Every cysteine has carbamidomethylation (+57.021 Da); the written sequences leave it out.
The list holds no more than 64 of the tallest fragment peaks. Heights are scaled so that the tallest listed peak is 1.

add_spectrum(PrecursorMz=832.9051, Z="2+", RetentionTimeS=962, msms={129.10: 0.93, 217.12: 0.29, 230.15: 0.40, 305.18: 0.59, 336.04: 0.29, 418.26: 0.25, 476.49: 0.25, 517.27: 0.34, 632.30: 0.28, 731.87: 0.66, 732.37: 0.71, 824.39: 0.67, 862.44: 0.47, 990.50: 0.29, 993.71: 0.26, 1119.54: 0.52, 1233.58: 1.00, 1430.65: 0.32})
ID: SDTKNEQSVEEISAK (99%)
PTMs: none
Calculated monoisotopic mass: 1663.7901 Da
Share of listed intensity explained: 68%
Bond coverage: 7 of 14
Protein: ATP-dependent RNA helicase (mel-46, G5ED26)
Residues the ladder does not order: S1-D2, T3-K4, S8-E11, S13-K15
Fragment matches:
ion	m/z
y(11)	1233.58
y(1)-H2O	129.10
y(13)++ isotope	732.37
y(13)++	731.87
y(3)	305.18
y(10)	1119.54
y(8)	862.44
internal TK	230.15
y(9)	990.50
y(4)	418.26

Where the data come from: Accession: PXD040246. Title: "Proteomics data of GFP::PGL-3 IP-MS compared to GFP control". The material is from Caenorhabditis elegans. The sample: material: embryos; treatment: heat stress (26 °C); extract: GFP-Trap immunoprecipitation. For digestion, trypsin was used. Instrument: Orbitrap Exploris 480 (fragmentation by HCD).